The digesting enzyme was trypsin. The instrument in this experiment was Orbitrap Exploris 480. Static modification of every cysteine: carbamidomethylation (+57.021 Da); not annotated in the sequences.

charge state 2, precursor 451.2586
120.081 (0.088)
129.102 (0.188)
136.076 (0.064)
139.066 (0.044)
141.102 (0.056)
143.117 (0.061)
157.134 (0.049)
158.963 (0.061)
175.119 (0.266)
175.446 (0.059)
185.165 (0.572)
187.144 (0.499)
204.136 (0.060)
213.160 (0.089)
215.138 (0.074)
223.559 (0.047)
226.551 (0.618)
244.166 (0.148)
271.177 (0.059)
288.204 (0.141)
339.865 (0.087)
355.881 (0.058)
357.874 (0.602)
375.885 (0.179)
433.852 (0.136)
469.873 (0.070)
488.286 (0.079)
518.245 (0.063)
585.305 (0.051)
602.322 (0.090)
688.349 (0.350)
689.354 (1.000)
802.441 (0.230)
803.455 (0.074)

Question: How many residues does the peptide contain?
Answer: Its length is 8 residues.

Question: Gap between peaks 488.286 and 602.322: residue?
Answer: Delta = 114.036; match: asparagine (N) (residue mass 114.043).

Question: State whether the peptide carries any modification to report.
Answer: None.

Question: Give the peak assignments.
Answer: 689.354: y6, 185.165: a2, 175.119: y1, 802.441: y7, 288.204: y2, 602.322: y5, 213.160: b2, 488.286: y4, 271.177: y2-NH3, 585.305: y5-NH3

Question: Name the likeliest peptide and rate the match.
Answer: {"VLSNAELR": "firm"}

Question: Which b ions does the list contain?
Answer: b2.

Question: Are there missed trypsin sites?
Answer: It has none.